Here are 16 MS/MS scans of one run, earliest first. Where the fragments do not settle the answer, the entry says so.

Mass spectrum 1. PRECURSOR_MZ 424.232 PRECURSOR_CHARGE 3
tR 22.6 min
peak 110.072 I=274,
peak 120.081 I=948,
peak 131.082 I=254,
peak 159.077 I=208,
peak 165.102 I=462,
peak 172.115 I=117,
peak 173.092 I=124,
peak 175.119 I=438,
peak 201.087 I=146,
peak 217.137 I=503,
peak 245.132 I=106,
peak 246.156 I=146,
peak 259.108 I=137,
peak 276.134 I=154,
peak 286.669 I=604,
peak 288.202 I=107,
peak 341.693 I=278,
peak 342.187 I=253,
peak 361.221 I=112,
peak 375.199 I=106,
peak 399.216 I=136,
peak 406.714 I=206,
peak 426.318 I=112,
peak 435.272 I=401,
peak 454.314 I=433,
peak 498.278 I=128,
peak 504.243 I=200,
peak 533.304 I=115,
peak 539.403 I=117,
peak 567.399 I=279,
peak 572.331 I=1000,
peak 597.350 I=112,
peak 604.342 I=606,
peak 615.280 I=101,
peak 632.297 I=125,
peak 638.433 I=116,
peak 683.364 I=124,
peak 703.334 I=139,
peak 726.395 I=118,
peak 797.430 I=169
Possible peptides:
1. ASAELAEVHSVR isolated at M+2 (strong)
Mods: none
Intensity explained: 19%
Protein's organism: Frankia alni
Residues whose order the peaks leave open: A1-S2, A3-L5, S10-V11
Peak identities: 110.072 (imm(H)); 131.082 (a2); 159.077 (b2); 175.119 (y1); 361.221 (y3); 399.216 (y7++); 498.278 (y4); 597.350 (y5); 726.395 (y6); 797.430 (y7)

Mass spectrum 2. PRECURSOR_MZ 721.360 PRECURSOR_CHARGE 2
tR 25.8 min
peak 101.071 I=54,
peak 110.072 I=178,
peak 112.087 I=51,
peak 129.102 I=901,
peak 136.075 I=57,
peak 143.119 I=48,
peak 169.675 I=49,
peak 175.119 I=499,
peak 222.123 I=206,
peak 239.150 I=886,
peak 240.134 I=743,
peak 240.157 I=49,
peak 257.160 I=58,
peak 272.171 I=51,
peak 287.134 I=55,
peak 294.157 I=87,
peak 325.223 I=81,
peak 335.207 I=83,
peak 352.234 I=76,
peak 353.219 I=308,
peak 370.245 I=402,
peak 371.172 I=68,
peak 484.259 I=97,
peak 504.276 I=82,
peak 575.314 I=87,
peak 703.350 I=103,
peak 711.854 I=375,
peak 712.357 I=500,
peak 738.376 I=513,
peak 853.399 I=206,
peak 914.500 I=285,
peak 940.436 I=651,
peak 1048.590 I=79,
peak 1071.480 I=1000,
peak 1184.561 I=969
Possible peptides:
1. QKIMSDYATVER isolated at M+1 (very strong)
Mods: none
Intensity explained: 78%
Protein's organism: Frankia alni
Residues whose order the peaks leave open: Q1-K2, T9-E11
Peak identities: 101.071 (a1); 112.087 (imm(R-NH3)); 136.075 (imm(Y)); 175.119 (y1); 239.150 (b2-H2O); 240.134 (b2-NH3); 257.160 (b2); 287.134 (y2-NH3); 352.234 (b3-H2O); 353.219 (b3-NH3); 370.245 (b3); 484.259 (b4-NH3); 504.276 (y4); 575.314 (y5); 703.350 (b6); 711.854 (precursor-H2O++); 712.357 (precursor-NH3++); 738.376 (y6); 853.399 (y7); 940.436 (y8); 1071.480 (y9); 1184.561 (y10)

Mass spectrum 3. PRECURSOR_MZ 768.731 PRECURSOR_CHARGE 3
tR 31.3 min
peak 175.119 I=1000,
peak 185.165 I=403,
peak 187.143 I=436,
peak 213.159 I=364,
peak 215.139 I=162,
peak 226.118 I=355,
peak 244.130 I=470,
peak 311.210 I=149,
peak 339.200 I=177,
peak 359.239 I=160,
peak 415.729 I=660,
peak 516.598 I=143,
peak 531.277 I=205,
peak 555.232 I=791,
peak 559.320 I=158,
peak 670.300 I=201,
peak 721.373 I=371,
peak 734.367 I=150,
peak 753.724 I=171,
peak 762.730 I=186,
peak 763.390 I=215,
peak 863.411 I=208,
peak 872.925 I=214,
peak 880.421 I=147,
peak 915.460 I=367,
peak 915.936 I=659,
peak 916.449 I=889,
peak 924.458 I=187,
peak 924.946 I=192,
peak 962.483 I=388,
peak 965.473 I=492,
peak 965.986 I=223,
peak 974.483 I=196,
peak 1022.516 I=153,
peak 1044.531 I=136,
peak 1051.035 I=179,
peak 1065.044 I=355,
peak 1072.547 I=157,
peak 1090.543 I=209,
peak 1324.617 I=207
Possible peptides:
1. AATLVATEANRYPDRDAEALR isolated at M+1 (strong)
Mods: none
Intensity explained: 57%
Protein's organism: Frankia alni
Residues whose order the peaks leave open: A1-T3, L4-V5, A6-D14, R15-D16, A17-E18, A19-L20
Peak identities: 175.119 (y1); 185.165 (internal-LV-CO); 187.143 (internal-TL-CO); 213.159 (internal-LV); 215.139 (internal-TL); 226.118 (b3-H2O); 244.130 (b3); 339.200 (b4-H2O); 359.239 (y3); 415.729 (y7++); 559.320 (y5); 762.730 (precursor-NH3+++); 872.925 (b16++); 880.421 (y15-NH3++); 915.460 (y16-H2O++); 915.936 (y16-NH3++); 924.458 (y16++); 965.473 (y17-NH3++); 1065.044 (b20++); 1072.547 (y19-NH3++)

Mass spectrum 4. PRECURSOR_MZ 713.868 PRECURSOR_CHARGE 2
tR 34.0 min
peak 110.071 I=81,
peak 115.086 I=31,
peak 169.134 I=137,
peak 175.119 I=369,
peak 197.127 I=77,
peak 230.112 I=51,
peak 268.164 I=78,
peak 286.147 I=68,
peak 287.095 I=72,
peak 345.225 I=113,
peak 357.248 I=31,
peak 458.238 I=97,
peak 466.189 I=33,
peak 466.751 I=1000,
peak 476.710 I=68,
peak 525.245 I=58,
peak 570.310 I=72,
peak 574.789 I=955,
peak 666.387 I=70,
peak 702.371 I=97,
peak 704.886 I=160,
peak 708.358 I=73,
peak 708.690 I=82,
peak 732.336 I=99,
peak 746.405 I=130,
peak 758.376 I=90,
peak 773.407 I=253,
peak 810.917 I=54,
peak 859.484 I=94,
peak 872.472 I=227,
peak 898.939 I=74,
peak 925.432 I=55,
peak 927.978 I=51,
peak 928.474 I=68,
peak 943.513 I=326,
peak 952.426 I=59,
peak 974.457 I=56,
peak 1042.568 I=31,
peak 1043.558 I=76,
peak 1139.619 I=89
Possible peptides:
1. GDNPVAVAYQHVR isolated at M+1 (very strong)
Mods: none
Intensity explained: 30%
Protein's organism: Frankia alni
Residues whose order the peaks leave open: G1-N3, Y9-V12
Peak identities: 110.071 (imm(H)); 175.119 (y1); 268.164 (internal-PVA); 287.095 (b3); 466.189 (b5-NH3); 570.310 (y10++); 702.371 (y5); 773.407 (y6); 872.472 (y7); 943.513 (y8); 1042.568 (y9); 1139.619 (y10)

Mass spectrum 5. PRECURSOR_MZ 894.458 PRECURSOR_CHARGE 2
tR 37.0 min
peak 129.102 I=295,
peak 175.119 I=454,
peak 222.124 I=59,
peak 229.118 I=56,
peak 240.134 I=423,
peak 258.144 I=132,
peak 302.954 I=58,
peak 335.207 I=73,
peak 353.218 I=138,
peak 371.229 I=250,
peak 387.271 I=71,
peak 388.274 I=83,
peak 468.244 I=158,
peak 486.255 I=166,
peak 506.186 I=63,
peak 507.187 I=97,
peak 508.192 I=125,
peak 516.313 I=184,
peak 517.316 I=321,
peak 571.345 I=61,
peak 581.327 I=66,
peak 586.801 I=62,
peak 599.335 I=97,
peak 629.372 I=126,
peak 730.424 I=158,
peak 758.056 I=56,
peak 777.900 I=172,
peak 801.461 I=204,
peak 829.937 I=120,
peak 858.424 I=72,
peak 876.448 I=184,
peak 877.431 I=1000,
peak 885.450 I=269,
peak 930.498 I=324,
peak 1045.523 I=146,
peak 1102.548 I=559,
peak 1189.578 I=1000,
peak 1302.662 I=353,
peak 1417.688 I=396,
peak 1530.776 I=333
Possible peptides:
1. EKLDLSGDEATGANIVR (very strong)
Mods: none
Intensity explained: 68%
Residues whose order the peaks leave open: G12-N14, I15-V16
Peak identities: 175.119 (y1); 229.118 (internal-LD); 240.134 (b2-H2O); 258.144 (b2); 353.218 (b3-H2O); 371.229 (b3); 387.271 (y3); 468.244 (b4-H2O); 486.255 (b4); 571.345 (a5); 581.327 (b5-H2O); 599.335 (b5); 629.372 (y6); 730.424 (y7); 801.461 (y8); 829.937 (y16++); 858.424 (b8); 885.450 (precursor-H2O++); 930.498 (y9); 1045.523 (y10); 1102.548 (y11); 1189.578 (y12); 1302.662 (y13); 1417.688 (y14); 1530.776 (y15)

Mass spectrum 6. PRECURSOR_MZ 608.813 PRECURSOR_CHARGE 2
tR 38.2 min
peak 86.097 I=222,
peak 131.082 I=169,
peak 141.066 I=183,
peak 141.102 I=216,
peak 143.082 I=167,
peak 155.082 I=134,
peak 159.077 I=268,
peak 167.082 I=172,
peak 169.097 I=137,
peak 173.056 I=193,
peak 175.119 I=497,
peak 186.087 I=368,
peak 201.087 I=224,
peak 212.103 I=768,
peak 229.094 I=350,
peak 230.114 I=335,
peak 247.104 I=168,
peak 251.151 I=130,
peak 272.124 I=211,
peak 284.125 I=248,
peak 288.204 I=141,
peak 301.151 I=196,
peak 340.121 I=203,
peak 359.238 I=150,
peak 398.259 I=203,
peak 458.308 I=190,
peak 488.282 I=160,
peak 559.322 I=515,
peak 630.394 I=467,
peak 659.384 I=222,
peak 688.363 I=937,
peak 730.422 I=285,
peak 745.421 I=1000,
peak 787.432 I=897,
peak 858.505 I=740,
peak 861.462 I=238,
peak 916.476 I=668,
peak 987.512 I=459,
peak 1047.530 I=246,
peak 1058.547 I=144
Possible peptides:
1. APGEMAAALASAR isolated at M+1 (strong)
Mods: none
Intensity explained: 16%
Protein's organism: Frankia alni
Residues whose order the peaks leave open: A1-P2, G3-E4, A7-A12
Peak identities: 86.097 (imm(L/I)); 141.102 (a2); 169.097 (b2); 175.119 (y1); 659.384 (y7); 730.422 (y8); 861.462 (y9); 1047.530 (y11)

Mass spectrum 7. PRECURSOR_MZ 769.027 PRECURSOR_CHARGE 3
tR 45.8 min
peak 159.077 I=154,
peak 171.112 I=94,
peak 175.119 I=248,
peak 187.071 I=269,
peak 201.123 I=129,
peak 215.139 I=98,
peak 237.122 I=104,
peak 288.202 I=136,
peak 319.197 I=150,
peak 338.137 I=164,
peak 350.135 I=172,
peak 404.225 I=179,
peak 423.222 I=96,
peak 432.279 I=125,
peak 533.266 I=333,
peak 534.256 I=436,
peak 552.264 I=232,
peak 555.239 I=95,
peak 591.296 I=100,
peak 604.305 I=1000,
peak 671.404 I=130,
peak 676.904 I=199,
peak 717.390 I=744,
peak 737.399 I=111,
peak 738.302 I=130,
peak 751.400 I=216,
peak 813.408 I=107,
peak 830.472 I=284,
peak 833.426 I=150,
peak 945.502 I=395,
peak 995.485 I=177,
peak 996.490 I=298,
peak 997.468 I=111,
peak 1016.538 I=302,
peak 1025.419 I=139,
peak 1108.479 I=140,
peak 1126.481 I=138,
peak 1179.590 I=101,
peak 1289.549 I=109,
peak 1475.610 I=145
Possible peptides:
1. GEEGEH(+15.99)RDVTYADLLAETQR (moderate)
Peak identities: 159.077 (a2); 175.119 (y1); 187.071 (b2); 201.123 (internal-VT); 350.135 (internal-YAD); 404.225 (y3); 533.266 (y4); 604.305 (y5); 717.390 (y6); 738.302 (b13++); 830.472 (y7); 945.502 (y8); 995.485 (y17++); 1016.538 (y9); 1025.419 (b9); 1108.479 (b10-H2O); 1126.481 (b10); 1179.590 (y10); 1289.549 (b11); 1475.610 (b13)

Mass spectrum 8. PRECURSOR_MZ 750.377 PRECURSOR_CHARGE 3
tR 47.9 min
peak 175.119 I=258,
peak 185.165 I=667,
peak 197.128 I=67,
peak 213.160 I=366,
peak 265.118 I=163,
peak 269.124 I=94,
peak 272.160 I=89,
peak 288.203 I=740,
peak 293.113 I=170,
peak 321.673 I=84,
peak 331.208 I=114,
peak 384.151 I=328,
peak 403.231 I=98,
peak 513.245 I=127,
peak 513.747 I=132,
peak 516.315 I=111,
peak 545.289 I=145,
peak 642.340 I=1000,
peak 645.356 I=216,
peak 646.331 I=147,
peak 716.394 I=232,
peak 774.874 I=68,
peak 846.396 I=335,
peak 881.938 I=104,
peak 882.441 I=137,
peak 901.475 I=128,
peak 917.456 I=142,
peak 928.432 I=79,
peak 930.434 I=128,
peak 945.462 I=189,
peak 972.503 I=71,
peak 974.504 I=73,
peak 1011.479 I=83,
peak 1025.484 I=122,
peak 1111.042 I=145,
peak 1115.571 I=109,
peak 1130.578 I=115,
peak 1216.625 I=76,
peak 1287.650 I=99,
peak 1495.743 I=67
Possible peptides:
1. AAGTLATLAADGAREGFEVDGVR isolated at M+2 (strong)
Mods: none
Intensity explained: 14%
Protein's organism: Frankia alni
Residues whose order the peaks leave open: A1-L5, T7-L8, A9-D11, G12-D20, G21-V22
Peak identities: 175.119 (y1); 331.208 (y3); 646.331 (y12++); 774.874 (y15++); 881.938 (y17++); 882.441 (y17++ 13C); 917.456 (y18++); 1216.625 (y11-H2O)

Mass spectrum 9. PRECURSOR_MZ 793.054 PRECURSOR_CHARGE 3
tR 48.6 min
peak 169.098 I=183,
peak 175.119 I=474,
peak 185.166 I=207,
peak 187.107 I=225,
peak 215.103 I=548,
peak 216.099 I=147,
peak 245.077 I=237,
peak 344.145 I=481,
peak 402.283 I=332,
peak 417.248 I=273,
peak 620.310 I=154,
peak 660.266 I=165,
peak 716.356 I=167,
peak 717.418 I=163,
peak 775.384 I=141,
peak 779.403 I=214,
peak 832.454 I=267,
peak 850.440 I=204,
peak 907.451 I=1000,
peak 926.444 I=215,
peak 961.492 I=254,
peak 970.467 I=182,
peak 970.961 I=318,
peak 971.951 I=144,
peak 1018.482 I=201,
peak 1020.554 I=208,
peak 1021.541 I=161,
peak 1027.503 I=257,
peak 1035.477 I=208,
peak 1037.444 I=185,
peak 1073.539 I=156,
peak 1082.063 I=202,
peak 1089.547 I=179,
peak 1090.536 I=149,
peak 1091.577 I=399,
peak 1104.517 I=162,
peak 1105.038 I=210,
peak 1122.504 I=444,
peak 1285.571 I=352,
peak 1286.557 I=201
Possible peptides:
1. ELHSIAQAGLAYSQDPYDLER isolated at M+1 (strong)
Mods: none
Intensity explained: 38%
Protein's organism: Frankia alni
Residues whose order the peaks leave open: E1-Q7, Q14-D18, L19-E20
Peak identities: 175.119 (y1); 417.248 (y3); 779.403 (b7); 850.440 (b8); 907.451 (b9); 971.951 (b18-NH3++); 1020.554 (b10); 1035.477 (y8); 1091.577 (b11); 1122.504 (y9); 1285.571 (y10)

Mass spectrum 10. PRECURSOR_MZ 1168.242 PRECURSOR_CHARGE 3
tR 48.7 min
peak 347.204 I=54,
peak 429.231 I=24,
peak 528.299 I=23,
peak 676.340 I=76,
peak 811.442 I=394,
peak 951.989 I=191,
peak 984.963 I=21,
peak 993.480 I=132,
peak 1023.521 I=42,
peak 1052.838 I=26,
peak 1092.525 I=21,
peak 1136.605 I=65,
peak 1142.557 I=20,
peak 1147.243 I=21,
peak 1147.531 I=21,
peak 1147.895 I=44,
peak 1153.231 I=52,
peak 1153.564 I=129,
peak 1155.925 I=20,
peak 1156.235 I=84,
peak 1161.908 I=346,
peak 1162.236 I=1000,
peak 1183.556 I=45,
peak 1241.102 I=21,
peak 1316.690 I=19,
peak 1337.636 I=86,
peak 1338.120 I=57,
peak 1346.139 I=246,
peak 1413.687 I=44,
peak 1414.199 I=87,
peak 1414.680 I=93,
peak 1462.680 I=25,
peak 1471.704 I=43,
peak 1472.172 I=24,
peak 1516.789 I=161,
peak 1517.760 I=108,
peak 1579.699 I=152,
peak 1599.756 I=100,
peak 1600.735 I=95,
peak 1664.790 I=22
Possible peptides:
1. QYIRDYLTSTGWDRTEPGPELPDHVVEATR isolated at M+1 (strong)
Mods: none
Intensity explained: 76%
Protein's organism: Frankia alni
Residues whose order the peaks leave open: Q1-D5, Y6-D13, R14-E16, P17-E20, P22-D23, V25-E27, A28-R30
Peak identities: 347.204 (y3); 676.340 (b5); 811.442 (y7); 951.989 (y17++); 984.963 (b16-NH3++); 993.480 (b16++); 1023.521 (y9); 1136.605 (y10); 1161.908 (precursor-H2O+++); 1162.236 (precursor-NH3+++); 1183.556 (b20++); 1337.636 (b23-NH3++); 1346.139 (b23++); 1413.687 (y25++); 1414.199 (y25++ 13C); 1414.680 (b24++); 1462.680 (y26-NH3++); 1516.789 (y14); 1599.756 (b13)

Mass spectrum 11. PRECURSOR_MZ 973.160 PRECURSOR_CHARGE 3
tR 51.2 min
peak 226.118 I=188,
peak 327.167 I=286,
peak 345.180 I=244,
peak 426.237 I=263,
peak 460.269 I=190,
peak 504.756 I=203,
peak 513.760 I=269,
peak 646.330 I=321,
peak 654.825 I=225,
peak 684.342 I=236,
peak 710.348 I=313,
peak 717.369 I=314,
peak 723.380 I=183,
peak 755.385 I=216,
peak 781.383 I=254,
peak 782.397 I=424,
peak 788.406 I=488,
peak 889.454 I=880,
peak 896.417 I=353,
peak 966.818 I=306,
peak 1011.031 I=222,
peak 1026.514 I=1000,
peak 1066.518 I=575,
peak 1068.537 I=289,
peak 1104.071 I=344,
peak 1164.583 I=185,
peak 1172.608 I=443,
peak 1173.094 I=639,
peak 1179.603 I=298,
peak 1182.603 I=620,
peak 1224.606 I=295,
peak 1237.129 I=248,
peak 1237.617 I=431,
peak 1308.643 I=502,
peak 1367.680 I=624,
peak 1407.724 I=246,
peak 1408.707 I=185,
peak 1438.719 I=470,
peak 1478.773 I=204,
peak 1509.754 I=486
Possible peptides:
1. GSVTVEHADGIIEVAAGQGVHTAAGEWVR isolated at M+1 (very strong)
Mods: none
Intensity explained: 84%
Protein's organism: Frankia alni
Residues whose order the peaks leave open: G1-T4, G10-I11, G17-Q18, G19-V20, W27-R29
Peak identities: 226.118 (b3-H2O); 327.167 (b4-H2O); 345.180 (b4); 426.237 (b5-H2O); 460.269 (y3); 504.756 (y9-H2O++); 513.760 (y9++); 646.330 (y5); 654.825 (b13++); 684.342 (y13++); 710.348 (b7); 717.369 (y6); 755.385 (y15++); 781.383 (b8); 788.406 (y7); 889.454 (y8); 896.417 (b9); 966.818 (precursor-H2O+++); 1011.031 (y20++); 1026.514 (y9); 1066.518 (b11); 1068.537 (y21++); 1104.071 (y22++); 1164.583 (b25++); 1172.608 (y23++); 1179.603 (b12); 1182.603 (y11); 1237.129 (y24++); 1308.643 (b13); 1367.680 (y13); 1407.724 (b14); 1438.719 (y14); 1509.754 (y15)

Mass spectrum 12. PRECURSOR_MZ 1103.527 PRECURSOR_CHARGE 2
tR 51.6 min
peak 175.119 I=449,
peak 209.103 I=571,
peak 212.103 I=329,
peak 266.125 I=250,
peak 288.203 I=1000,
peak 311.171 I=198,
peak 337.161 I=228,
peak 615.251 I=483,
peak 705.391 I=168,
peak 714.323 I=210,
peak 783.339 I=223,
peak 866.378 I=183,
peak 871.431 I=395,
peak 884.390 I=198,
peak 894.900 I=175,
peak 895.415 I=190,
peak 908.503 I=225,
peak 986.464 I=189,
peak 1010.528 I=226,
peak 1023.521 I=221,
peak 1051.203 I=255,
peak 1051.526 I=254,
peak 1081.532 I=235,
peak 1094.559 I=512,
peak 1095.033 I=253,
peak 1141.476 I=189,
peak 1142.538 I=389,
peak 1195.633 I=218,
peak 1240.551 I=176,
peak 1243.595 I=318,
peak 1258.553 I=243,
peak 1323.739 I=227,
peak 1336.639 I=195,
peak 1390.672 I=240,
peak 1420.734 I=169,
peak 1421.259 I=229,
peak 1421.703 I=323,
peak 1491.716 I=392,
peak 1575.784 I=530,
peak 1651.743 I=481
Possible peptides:
1. TTLTHC(+57.02)TFTGVDFSYADLR isolated at M+1 (strong)
Mods: carbamidomethylation on C6
Intensity explained: 37%
Protein's organism: Frankia alni
Residues whose order the peaks leave open: T1-T4, G10-V11, F13-Y15, A16-D17
Peak identities: 175.119 (y1); 288.203 (y2); 714.323 (b6); 866.378 (b15++); 871.431 (y7); 894.900 (y15++); 986.464 (y8); 1142.538 (y10); 1243.595 (y11); 1390.672 (y12); 1491.716 (y13); 1651.743 (y14)

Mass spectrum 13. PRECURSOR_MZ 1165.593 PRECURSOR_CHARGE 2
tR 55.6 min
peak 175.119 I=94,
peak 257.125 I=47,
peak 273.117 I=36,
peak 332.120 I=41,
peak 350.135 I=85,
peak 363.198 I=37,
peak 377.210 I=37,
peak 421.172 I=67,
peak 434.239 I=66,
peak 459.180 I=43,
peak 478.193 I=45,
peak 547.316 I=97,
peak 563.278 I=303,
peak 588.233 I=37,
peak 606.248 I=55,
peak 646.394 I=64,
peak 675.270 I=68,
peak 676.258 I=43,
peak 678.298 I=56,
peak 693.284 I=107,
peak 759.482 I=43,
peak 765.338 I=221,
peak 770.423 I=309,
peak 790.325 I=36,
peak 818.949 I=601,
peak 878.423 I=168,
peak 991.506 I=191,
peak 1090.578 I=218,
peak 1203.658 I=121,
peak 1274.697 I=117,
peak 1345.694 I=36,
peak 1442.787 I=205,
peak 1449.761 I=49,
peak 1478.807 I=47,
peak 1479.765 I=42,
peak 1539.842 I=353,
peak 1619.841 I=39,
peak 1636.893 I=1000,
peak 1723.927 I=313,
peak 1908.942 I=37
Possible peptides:
1. FSDAGQSPPPAAIVLLSDGETTR isolated at M+1 (very strong)
Mods: none
Intensity explained: 86%
Protein's organism: Frankia alni
Residues whose order the peaks leave open: F1-D3, P10-A11, S17-D18, G19-T22
Peak identities: 175.119 (y1); 257.125 (internal-AGQ); 350.135 (b3); 421.172 (b4); 434.239 (internal-PPPAA); 478.193 (b5); 563.278 (y5); 606.248 (b6); 675.270 (b7-H2O); 676.258 (b7-NH3); 693.284 (b7); 765.338 (y7); 770.423 (y15++); 818.949 (y16++); 878.423 (y8); 991.506 (y9); 1090.578 (y10); 1203.658 (y11); 1274.697 (y12); 1442.787 (y14); 1539.842 (y15); 1636.893 (y16); 1723.927 (y17)

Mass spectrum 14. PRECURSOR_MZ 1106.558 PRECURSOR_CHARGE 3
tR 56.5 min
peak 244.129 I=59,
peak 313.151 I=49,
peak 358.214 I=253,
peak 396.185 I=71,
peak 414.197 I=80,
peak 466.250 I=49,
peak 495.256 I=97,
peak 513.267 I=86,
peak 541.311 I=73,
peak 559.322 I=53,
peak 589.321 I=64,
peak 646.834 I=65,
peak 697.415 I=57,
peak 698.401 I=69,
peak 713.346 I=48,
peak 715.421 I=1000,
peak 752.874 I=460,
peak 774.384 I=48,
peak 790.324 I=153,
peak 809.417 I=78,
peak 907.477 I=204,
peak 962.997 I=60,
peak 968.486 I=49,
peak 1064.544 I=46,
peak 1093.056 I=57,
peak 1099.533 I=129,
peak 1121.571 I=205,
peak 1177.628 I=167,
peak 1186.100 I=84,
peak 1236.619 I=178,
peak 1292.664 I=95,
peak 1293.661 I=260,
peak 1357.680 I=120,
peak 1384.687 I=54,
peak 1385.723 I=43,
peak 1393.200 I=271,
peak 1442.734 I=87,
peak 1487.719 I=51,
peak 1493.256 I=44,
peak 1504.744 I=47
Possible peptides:
1. AATSTVAELTEGGWQPVIPDDFVTDPSTVRR isolated at M+2 (very strong)
Mods: none
Intensity explained: 88%
Protein's organism: Frankia alni
Residues whose order the peaks leave open: A1-T3, E8-L9, W14-Q15, P16-V17, P19-D20, F22-V23, T24-D25, P26-R31
Peak identities: 244.129 (b3); 313.151 (b4-H2O); 358.214 (y6++); 414.197 (b5-H2O); 466.250 (y8++); 513.267 (b6-H2O); 541.311 (internal-PSTVR); 589.321 (y10++); 646.834 (y11++); 697.415 (y6-H2O); 698.401 (y6-NH3); 713.346 (b8-H2O); 715.421 (y6); 752.874 (y13++); 809.417 (y14++); 907.477 (y16++); 962.997 (y17-NH3++); 1064.544 (y18++); 1093.056 (y19++); 1121.571 (y20++); 1177.628 (y10); 1186.100 (y21++); 1236.619 (y22++); 1292.664 (y11); 1293.661 (y11 13C); 1357.680 (y24++); 1384.687 (y25-NH3++); 1393.200 (y25++); 1442.734 (y26++); 1487.719 (y13-NH3); 1493.256 (y27++); 1504.744 (y13)

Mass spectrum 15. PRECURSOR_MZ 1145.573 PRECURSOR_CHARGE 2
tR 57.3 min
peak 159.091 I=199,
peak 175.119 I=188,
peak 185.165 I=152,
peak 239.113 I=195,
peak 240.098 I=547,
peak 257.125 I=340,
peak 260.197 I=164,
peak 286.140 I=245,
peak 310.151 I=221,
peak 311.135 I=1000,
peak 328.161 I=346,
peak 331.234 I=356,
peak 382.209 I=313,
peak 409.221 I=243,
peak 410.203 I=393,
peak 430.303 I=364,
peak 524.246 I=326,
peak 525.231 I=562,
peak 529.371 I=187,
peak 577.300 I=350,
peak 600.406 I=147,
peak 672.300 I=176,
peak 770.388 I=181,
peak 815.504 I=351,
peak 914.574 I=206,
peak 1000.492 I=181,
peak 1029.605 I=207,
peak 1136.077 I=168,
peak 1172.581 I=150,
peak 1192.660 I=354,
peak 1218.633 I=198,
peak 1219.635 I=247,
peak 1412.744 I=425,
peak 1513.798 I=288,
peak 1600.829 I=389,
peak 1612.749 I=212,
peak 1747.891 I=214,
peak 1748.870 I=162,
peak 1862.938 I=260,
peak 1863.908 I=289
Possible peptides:
1. QQAVDFSTGYYDVSQAVVALK isolated at M+1 (very strong)
Mods: none
Intensity explained: 75%
Protein's organism: Frankia alni
Residues whose order the peaks leave open: G9-Y10, S14-Q15, L20-K21
Peak identities: 239.113 (b2-H2O); 240.098 (b2-NH3); 257.125 (b2); 260.197 (y2); 286.140 (internal-AVD); 310.151 (b3-H2O); 311.135 (b3-NH3); 328.161 (b3); 331.234 (y3); 409.221 (b4-H2O); 410.203 (b4-NH3); 430.303 (y4); 524.246 (b5-H2O); 525.231 (b5-NH3); 529.371 (y5); 600.406 (y6); 672.300 (b6-NH3); 815.504 (y8); 914.574 (y9); 1029.605 (y10); 1136.077 (precursor-H2O++); 1192.660 (y11); 1412.744 (y13); 1513.798 (y14); 1600.829 (y15); 1747.891 (y16); 1862.938 (y17)

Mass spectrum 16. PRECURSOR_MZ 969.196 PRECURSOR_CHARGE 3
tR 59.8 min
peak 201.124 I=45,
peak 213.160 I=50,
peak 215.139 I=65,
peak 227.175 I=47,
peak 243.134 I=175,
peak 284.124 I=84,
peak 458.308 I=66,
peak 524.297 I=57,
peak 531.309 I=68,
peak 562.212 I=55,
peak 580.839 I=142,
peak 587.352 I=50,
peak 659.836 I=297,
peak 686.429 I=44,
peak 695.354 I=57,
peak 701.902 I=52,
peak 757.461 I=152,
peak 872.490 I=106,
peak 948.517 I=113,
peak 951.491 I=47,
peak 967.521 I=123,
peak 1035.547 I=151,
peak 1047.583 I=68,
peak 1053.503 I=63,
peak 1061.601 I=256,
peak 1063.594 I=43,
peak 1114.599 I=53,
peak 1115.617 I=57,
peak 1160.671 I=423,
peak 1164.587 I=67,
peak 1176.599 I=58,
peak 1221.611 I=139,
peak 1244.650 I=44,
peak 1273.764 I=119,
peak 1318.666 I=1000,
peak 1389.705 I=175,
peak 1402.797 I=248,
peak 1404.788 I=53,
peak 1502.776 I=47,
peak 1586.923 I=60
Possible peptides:
1. LLLQVHDELVLEIAPGEYDAVEALVR isolated at M+1 (very strong)
Mods: none
Intensity explained: 86%
Protein's organism: Frankia alni
Residues whose order the peaks leave open: L3-E8, A23-R26
Peak identities: 213.160 (internal-LV); 215.139 (internal-EL-CO); 227.175 (b2); 243.134 (internal-EL); 284.124 (internal-PGE); 458.308 (y4); 531.309 (b9++); 562.212 (internal-PGEYD); 580.839 (b10++); 587.352 (y5); 659.836 (y12++); 686.429 (y6); 695.354 (y13++); 701.902 (b12++); 757.461 (y7); 872.490 (y8); 948.517 (b8); 1035.547 (y9); 1061.601 (b9); 1160.671 (b10); 1164.587 (y10); 1221.611 (y11); 1273.764 (b11); 1318.666 (y12); 1389.705 (y13); 1402.797 (b12); 1502.776 (y14); 1586.923 (b14)

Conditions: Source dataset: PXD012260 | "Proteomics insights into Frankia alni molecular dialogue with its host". Sample species: Frankia alni ACN14a. Conditions of this sample: strain: ACN14a. Proteins were proteolysed with trypsin. The data come from Q Exactive.